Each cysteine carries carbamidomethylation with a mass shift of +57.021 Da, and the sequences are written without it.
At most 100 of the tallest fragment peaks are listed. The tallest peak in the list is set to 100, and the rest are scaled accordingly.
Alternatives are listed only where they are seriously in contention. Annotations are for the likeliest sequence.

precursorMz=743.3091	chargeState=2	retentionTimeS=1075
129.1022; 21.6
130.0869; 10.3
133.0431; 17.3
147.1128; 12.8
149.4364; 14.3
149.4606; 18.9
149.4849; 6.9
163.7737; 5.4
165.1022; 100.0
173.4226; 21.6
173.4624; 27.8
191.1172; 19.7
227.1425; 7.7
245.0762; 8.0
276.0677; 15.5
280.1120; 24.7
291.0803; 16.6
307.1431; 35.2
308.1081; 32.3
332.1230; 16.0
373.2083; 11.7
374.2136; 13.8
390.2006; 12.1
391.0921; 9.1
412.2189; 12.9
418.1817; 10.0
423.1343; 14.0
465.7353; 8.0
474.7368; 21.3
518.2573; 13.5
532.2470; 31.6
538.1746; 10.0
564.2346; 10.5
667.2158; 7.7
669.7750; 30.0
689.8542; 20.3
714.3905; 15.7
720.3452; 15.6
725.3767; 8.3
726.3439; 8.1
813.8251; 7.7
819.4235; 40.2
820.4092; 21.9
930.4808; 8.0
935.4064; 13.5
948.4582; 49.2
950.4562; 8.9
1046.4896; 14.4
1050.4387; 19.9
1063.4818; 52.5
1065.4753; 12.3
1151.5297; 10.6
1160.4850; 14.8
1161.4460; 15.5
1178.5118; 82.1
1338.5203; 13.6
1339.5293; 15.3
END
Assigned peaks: y(1) 147.11, y(2) 307.14, y(4) 564.23, y(5) 720.35, y(6) 819.42, y(7) 948.46, y(7)²⁺ 474.74, y(8) 1063.48, y(8)²⁺ 532.25, y(9) 1178.51, y(10) 1338.52, y(10)²⁺ 669.78, b(2) 308.11, b(3) 423.13, b(5) 667.22, b(10) 1339.53, y(1)-H2O 129.10, y(1)-NH3 130.09, y(3)-NH3 418.18, y(7)-H2O²⁺ 465.74, y(9)-H2O 1160.49, b(9)-H2O 1161.45, a(2) 280.11, internal N[Deamidated]E 245.08, internal CD 276.07, internal CDN[Deamidated] 391.09, imm. C(cam) 133.04
Proposed peptide: FCDN[Deamidated]EVREQCK (confident, 99%)
Molecular formula: C59H92N18O23S2
Calculated mass: 1484.6024 Da
Intensity explained: 55%
Bond coverage: 9 of 10
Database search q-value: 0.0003
Source protein: Acyl-CoA dehydrogenase, C-terminal domain protein (acdA, D5REL3)
Stretches of unproven order: E8-Q9

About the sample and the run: This sample is of Fusobacterium nucleatum subsp. nucleatum ATCC 23726 origin. Sample details: strain: ATCC 23726. Proteins were digested with trypsin. Data were collected with HCD fragmentation on Orbitrap Fusion.